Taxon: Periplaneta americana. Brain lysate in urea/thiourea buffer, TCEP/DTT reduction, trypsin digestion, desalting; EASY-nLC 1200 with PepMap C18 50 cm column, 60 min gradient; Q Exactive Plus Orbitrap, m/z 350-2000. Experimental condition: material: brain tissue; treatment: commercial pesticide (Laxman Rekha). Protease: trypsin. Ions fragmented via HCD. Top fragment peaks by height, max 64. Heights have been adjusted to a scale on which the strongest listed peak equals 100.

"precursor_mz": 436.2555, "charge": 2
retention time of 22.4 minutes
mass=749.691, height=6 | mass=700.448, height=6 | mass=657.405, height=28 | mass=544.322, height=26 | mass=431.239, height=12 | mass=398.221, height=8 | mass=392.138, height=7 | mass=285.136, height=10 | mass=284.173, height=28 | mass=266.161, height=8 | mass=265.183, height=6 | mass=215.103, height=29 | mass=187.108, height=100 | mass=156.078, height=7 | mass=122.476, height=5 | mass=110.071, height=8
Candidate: DVIIFHK
Reliability: confident, 98%
Formula: C42H66N10O10
Precursor error: +0.1 ppm
Explained intensity: 87%
Cleavages seen: 4 of 6
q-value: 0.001
Order not shown by the fragments: D1-V2, H6-K7
Peaks accounted for:
immonium H: 110.071
a(2): 187.108
b(2): 215.103
y(2)-18: 266.161
y(2): 284.173
internal FH: 285.136
internal IFH: 398.221
y(3): 431.239
y(4): 544.322
y(5): 657.405